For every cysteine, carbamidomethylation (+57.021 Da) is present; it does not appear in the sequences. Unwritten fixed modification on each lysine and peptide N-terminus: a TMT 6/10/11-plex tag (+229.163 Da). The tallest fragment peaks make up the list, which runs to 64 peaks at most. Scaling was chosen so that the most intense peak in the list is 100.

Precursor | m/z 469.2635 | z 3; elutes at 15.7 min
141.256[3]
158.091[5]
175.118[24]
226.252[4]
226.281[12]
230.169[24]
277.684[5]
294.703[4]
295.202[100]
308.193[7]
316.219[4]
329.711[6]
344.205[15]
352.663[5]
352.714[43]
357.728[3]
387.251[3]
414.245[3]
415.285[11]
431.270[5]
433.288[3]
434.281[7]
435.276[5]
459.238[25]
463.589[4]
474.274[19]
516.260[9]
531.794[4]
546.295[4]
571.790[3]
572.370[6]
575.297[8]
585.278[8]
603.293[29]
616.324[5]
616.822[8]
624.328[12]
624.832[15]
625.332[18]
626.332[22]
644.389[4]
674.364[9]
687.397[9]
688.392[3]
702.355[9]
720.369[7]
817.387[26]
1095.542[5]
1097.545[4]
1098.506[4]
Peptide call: NDGSVGDKR
Reliability: fair, 70%
Other candidates: NDGSVDGKR - speculative, 25%
Assignments, assuming the first: 175.118: y1; 352.714: y4 2+; 474.274: y7 2+; 531.794: y8 2+; 459.238: b2; 516.260: b3; 603.293: b4; 702.355: b5; 158.091: y1-NH3; 687.397: y4-NH3; 344.205: y4-NH3 2+; 585.278: b4-H2O; 316.219: a1; 575.297: a4; 674.364: a5; 463.589: parent-NH3 3+; 230.169: whole tag

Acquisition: Source species: Homo sapiens. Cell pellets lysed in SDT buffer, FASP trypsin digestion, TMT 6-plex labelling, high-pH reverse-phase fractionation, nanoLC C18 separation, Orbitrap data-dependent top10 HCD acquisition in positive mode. Conditions of this sample: strain: SaOS-2; material: osteosarcoma cells; tmt mix: MST4 overexpression and empty vector control, three replicates each. The digesting enzyme was trypsin. MS instrument: Orbitrap Fusion | fragmentation: HCD.